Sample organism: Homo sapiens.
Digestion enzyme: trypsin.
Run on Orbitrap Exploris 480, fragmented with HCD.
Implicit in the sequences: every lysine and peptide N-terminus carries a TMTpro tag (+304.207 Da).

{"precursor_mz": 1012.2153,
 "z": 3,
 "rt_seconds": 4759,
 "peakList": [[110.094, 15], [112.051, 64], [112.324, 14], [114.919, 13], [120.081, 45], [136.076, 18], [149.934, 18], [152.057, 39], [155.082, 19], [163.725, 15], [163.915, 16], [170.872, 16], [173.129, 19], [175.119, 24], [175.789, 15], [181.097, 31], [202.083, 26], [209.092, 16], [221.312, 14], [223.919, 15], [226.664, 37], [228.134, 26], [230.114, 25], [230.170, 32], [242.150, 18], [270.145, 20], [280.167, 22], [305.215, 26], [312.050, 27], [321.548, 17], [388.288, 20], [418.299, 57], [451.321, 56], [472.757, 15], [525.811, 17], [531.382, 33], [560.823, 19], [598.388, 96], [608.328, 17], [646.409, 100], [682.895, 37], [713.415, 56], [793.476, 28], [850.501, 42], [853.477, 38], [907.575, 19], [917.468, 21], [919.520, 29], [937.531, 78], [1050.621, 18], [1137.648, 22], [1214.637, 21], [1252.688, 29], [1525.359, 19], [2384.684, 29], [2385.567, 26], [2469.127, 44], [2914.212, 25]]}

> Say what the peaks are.
451.321	y1 +K
598.388	y2 +F
713.415	y3 +N(+0.98)
917.468	y5 +GM(+15.99)
1214.637	y8 +PTV
418.299	b1 +L
531.382	b2 +L
646.409	b3 +D
793.476	b4 +F
850.501	b5 +G
937.531	b6 +S
1050.621	b7 +L
1137.648	b8 +S
853.477	y5-CH4SO
919.520	b6-H2O
202.083	internal-SN
228.134	internal-NL
230.114	internal-TQ
242.150	internal-LQ
120.081	imm F
305.215	tag ion

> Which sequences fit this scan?
LLDFGSLSNLQVTQPTVGM(+15.99)N(+0.98)FK
Confidence: almost certain, 99%
Runners-up: none in contention